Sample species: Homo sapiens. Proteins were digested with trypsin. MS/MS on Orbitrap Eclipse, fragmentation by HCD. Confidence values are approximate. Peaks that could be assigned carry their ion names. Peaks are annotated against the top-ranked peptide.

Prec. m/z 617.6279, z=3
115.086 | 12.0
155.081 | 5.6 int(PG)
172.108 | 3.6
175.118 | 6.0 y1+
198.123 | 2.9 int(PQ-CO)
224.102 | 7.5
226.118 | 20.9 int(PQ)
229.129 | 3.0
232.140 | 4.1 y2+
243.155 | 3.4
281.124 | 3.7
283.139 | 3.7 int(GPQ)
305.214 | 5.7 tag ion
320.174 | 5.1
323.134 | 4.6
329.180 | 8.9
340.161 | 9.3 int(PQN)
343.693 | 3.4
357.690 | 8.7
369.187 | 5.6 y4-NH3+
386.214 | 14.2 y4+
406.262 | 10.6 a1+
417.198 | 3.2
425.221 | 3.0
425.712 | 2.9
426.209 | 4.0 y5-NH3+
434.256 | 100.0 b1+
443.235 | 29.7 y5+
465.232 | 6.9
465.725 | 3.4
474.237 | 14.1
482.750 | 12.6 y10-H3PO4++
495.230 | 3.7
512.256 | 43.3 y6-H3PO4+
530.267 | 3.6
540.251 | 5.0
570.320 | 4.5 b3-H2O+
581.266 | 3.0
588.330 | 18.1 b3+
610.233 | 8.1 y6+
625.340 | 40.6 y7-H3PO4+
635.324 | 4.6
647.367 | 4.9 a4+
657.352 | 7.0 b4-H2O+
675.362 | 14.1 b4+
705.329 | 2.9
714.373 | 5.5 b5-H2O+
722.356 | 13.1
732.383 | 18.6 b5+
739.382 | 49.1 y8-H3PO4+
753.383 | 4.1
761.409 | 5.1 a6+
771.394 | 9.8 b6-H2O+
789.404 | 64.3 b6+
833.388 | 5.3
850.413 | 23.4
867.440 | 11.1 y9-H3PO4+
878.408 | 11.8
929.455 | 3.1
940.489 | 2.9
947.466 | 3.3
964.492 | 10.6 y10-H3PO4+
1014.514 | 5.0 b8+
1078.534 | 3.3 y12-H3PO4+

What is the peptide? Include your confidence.
[+304.2071]-EPGSGGPQNLS[+79.9663]GPGGR [firm]

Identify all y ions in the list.
y1, y2, y4, y5 and y6.

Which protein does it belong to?
Nonsense-mediated mRNA decay factor SMG9 (SMG9, Q9H0W8), residues 22 to 37.

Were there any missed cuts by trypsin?
No site was missed.

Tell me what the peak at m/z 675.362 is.
The peak at m/z 675.362 belongs to b4+, i.e. the first 4 residues (EPGS), charge 1+.